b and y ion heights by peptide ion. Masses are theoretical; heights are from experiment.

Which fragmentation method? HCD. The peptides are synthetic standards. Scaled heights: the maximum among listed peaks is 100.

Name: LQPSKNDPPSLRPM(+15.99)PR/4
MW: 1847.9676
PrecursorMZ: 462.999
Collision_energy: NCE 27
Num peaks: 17
175.12 2 y1
242.15 21 b2
272.17 1 y2
356.20 3 y9+++
436.74 1 y7++
440.73 1 b8++
445.25 1 b12+++
475.25 7 y12+++
485.27 7 y8++
504.26 5 y13+++
533.79 100 y9++
536.62 90 y14+++
591.31 2 y10++
648.33 8 y11++
712.38 4 y12++
755.89 5 y13++
783.40 1 b7

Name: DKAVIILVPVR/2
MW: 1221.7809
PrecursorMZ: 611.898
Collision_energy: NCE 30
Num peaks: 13
175.12 39 y1
244.13 30 b2
315.17 31 b3
371.24 24 y3
414.23 28 b4
470.31 17 y4
527.32 20 b5
583.39 39 y5
640.40 17 b6
696.48 68 y6
809.56 100 y7
908.63 46 y8
979.67 49 y9

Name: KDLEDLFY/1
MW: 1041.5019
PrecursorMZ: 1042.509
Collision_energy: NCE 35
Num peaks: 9
182.08 4 y1
244.13 73 b2
329.15 14 y2
357.21 58 b3
486.26 67 b4
601.28 100 b5
714.37 57 b6
799.39 2 y6
861.44 29 b7

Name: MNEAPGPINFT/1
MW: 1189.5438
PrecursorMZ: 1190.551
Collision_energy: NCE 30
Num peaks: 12
246.09 5 b2
375.13 7 b3
381.18 2 y3
446.17 4 b4
591.31 16 y5
600.24 2 b6
648.34 4 y6
745.39 100 y7
810.38 3 b8
816.43 8 y8
924.42 1 b9
1071.49 1 b10